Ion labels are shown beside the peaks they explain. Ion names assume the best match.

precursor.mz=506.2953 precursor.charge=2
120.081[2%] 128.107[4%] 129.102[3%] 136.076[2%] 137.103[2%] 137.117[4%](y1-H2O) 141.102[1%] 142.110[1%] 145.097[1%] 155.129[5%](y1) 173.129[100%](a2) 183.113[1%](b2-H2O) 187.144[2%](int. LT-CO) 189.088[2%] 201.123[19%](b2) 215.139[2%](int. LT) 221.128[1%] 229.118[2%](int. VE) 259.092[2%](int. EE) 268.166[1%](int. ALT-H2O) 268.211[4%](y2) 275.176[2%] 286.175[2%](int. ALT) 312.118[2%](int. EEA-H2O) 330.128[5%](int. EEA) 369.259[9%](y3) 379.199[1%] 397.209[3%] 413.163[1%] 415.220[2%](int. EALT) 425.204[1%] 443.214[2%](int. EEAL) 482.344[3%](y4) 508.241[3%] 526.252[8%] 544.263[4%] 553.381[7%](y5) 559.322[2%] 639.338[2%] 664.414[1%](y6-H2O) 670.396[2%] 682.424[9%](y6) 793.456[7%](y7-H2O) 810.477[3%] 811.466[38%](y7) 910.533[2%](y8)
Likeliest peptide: TVEEALTIK[Label:13C(6)15N(2)]
Reliability: 99%
Runners-up: none close
Mods: a heavy SILAC label on K9 | Molecular formula: C38[13C]6H78N8[15N]2O16 | Precursor error: +2.1 ppm | Explained intensity: 82% | Bonds covered: 8 of 8 | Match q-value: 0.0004 | Protein's organism: Homo sapiens | Order not fixed by the main ion series: none

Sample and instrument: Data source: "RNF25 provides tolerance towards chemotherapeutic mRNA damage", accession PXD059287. The sample analysed here came from Homo sapiens. Sample details: strain: HAP1; material: cells; dose: 5 µM; time: 4 hours; extract: diGly (ubiquitin remnant) peptide enrichment. Protein digestion was performed with trypsin. Acquisition details: instrument Q Exactive Plus, fragmentation HCD.